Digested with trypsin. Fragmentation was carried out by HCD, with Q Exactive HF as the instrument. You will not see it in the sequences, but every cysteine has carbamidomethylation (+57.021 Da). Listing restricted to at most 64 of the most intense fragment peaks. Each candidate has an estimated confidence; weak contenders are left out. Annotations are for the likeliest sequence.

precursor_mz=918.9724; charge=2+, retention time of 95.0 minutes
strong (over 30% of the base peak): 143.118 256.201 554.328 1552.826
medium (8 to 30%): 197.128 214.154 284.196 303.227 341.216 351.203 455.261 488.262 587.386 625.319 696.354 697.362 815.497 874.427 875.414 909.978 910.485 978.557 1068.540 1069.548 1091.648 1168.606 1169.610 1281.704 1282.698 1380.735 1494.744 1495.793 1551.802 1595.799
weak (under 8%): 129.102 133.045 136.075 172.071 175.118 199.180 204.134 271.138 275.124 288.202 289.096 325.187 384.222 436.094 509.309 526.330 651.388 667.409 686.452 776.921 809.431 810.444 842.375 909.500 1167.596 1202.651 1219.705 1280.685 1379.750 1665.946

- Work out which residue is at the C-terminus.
  Arginine (R).

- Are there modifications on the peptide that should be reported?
  None to report.

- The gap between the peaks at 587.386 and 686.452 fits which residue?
  The gap comes to 99.066. The residue that fits is valine (V), residue mass 99.068.

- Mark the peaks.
  175.118 (y1+ +R); 288.202 (y2+ +I); 587.386 (y5+ +LSV); 686.452 (y6+ +V); 815.497 (y7+ +E); 978.557 (y8+ +Y); 1091.648 (y9+ +I); 1219.705 (y10+ +Q); 1494.744 (y12+ +DC); 1595.799 (y13+ +T); 325.187 (b3-H2O+); 842.375 (b7-NH3+); 214.154 (a2+); 909.978 (precursor-H2O++); 136.075 (Y immonium); 910.485 (precursor-H2O++ isotope)

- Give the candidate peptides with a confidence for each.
  QLTDCQIYEVLSVIR [0.90]

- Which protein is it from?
  Dihydropyrimidinase-related protein 2 (DPYSL2, Q16555), residues 175 to 189.